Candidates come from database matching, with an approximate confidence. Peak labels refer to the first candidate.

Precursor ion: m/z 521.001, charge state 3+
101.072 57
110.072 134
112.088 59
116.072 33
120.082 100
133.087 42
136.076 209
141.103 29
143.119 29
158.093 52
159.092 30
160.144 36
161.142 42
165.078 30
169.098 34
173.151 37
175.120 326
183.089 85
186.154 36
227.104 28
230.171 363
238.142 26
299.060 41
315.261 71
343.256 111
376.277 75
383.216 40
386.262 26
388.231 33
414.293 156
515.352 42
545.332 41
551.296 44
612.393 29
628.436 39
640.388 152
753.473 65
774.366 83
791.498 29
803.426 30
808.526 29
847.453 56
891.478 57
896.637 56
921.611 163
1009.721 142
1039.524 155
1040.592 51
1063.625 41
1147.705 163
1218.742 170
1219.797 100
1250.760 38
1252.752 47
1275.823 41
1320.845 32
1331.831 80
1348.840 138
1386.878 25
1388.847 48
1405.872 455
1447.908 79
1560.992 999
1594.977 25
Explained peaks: 175.120 = y1 | 808.526 = y4 | 921.611 = y5 | 1147.705 = y7 | 1218.742 = y8 | 343.256 = b1 | 414.293 = b2 | 640.388 = b4 | 753.473 = b5 | 1386.878 = b8 | 158.093 = y1-NH3 | 515.352 = y2-NH3 | 628.436 = y3-NH3 | 791.498 = y4-NH3 | 315.261 = a1 | 612.393 = a4 | 1560.992 = precursor | 112.088 = immonium R-NH3 | 136.076 = immonium Y | 230.171 = intact tag
Ranked matches:
- [+229.1629]-IAPELYLK[+229.1629]R: almost certain
Modified residues: a TMT 6/10/11-plex tag on the N-terminus and a TMT 6/10/11-plex tag on K8 | Chemical formula: C68[13C]8H127N15[15N]2O17 | Share of listed intensity explained: 53% | Backbone bonds with an ion: 5 of 8 | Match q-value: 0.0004 | Taxon: Cupriavidus necator | Order not shown by the fragments: P3-E4, Y6-K8

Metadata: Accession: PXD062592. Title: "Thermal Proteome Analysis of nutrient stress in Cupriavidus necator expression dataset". The sample was taken from Cupriavidus necator H16. Recorded for this sample: strain: H16; material: cells. Protease for the digest: trypsin. Instrument = Q Exactive. Processing: isotope clusters collapsed and converted to charge 1; other peaks left as measured.